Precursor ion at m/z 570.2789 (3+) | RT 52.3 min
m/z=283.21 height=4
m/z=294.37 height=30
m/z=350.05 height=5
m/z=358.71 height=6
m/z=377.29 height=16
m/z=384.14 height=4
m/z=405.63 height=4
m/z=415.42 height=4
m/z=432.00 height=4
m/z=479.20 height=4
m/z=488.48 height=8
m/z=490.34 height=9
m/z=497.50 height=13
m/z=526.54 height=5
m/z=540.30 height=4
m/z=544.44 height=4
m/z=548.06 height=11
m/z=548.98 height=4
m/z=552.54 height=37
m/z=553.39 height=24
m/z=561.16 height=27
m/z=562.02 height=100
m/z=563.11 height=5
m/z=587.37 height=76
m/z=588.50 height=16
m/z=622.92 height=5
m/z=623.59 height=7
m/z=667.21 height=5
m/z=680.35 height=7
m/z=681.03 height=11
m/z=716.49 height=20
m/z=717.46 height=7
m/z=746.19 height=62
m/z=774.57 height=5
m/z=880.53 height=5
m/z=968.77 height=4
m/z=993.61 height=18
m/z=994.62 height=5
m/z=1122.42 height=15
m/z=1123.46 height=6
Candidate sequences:
1. AFMDGKETIEPLSDR, confident, 99%
Modifications: none
Monoisotopic mass: 1707.8138 Da
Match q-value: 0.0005
Order not fixed by the main ion series: A1-F2, G5-T8, S13-R15
Interpreted peaks: 562.02 [b10++]; 587.37 [y5]; 746.19 [y13++]; 294.37 [y5++]; 716.49 [y6]; 993.61 [b9]; 588.50 [y5 iso1]; 377.29 [y3]; 497.50 [b9++]; 490.34 [y4]; 488.48 [b9-H2O++]; 717.46 [y6 iso1]; 680.35 [y12++]; 358.71 [y6++]; 880.53 [b8]; 667.21 [b12++]; 622.92 [y11++]; 994.62 [b9 iso1]; 415.42 [y7++]

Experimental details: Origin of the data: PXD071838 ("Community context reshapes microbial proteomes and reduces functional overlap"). The protease used was trypsin. Peptides were fragmented with CID. The fragment scans are low resolution (about ±0.5 m/z).